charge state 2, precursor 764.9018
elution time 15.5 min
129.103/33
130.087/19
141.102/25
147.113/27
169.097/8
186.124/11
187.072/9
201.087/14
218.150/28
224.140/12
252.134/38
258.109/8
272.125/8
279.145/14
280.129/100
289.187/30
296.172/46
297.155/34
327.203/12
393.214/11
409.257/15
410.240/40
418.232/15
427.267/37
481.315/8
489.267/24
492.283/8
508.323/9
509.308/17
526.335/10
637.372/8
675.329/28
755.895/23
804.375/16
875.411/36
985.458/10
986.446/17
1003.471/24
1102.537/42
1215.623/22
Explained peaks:
147.113: y1 +K
218.150: y2 +A
289.187: y3 +A
418.232: y4 +E
489.267: y5 +A
675.329: y7 +GE
804.375: y8 +E
875.411: y9 +A
1003.471: y10 +Q
1102.537: y11 +V
1215.623: y12 +I
427.267: b3 +QK(cam)I
526.335: b4 +V
129.103: y1-H2O
130.087: y1-NH3
985.458: y10-H2O
986.446: y10-NH3
296.172: b2-H2O
297.155: b2-NH3
409.257: b3-H2O
410.240: b3-NH3
508.323: b4-H2O
509.308: b4-NH3
637.372: b5-NH3
755.895: prec-H2O^2+
187.072: EG internal
201.087: AE internal
258.109: AEG internal
272.125: AEA internal
First choice: QK(cam)IVQAEGEAEAAK (60%) / (cam)-QKIVQAEGEAEAAK (10%)
Measured neutral mass: 1527.789 Da

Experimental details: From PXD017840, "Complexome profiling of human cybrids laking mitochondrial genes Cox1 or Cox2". Source species: Homo sapiens. Conditions of this sample: run type: fraction series; strain: 143B osteosarcoma-derived cybrid; genotype: lacking mitochondrial MT-CO2 (Cox2); extract: blue-native gel slice, in-gel tryptic digest; fraction: 37. The digestion used trypsin. The mass spectrometer used was Q Exactive, with HCD as the fragmentation method.